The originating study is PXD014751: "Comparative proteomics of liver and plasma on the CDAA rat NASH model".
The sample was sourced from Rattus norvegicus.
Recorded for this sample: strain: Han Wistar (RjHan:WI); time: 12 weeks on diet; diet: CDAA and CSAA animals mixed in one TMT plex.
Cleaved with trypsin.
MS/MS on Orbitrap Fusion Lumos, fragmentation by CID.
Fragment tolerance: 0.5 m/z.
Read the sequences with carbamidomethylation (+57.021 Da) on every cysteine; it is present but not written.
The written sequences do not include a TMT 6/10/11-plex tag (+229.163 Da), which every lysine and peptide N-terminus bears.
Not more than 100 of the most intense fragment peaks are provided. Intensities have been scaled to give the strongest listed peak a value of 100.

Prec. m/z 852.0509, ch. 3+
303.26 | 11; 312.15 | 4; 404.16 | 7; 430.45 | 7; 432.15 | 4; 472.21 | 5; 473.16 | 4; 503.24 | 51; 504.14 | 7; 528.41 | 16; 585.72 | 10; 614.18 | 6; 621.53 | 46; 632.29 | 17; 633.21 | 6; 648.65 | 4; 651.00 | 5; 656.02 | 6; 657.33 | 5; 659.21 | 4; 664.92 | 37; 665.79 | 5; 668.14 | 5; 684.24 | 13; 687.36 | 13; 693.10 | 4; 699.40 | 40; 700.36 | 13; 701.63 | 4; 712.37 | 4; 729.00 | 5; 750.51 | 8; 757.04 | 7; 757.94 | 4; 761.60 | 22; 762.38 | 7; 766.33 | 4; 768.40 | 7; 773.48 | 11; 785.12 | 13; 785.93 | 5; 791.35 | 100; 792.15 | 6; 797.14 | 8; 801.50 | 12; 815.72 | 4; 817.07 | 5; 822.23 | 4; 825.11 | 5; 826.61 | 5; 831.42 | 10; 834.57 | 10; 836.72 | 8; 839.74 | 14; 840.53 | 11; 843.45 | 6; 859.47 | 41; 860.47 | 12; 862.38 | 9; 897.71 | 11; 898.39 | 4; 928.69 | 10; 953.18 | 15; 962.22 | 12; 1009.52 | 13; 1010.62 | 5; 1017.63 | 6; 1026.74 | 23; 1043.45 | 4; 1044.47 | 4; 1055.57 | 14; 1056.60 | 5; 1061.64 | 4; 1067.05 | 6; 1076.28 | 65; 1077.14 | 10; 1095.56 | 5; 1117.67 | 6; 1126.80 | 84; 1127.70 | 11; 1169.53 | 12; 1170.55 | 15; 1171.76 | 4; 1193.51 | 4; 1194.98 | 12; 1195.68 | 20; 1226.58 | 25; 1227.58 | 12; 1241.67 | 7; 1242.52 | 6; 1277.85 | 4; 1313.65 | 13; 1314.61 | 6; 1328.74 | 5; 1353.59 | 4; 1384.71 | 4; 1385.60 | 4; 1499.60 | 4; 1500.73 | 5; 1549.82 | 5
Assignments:
- 303.26: y(2)
- 404.16: y(3)
- 503.24: y(4) or b(3)
- 528.41: b(8)++
- 621.53: b(10)++
- 632.29: y(5)
- 633.21: y(5) isotope
- 657.33: y(11)++
- 664.92: b(11)++
- 699.40: b(5)
- 700.36: b(5) isotope
- 750.51: y(13)++
- 773.48: b(13)++
- 831.42: a(6)
- 859.47: b(6)
- 860.47: b(6) isotope
- 862.38: y(7)
- 897.71: b(15)++
- 928.69: y(16)++
- 953.18: b(16)-H2O++
- 962.22: b(16)++
- 1009.52: y(8)
- 1010.62: y(8) isotope
- 1026.74: y(18)++ or b(17)++
- 1055.57: b(8)
- 1056.60: b(8) isotope
- 1067.05: b(18)-H2O++
- 1076.28: b(18)++
- 1126.80: b(19)++
- 1169.53: y(9)
- 1170.55: b(9)
- 1194.98: b(20)++
- 1226.58: y(10)
- 1227.58: y(10) isotope
- 1241.67: b(10)
- 1242.52: b(10) isotope
- 1313.65: y(11)
- 1314.61: y(11) isotope
- 1328.74: b(11)
- 1384.71: y(12)
- 1385.60: b(12)
- 1499.60: y(13)
Ranking:
- DSAPVCPVDASGCFTEEVTHF: near certain, 99%
Mass error: -1.8 ppm; Bonds covered: 14 of 20; Observed mass: 2553.131 Da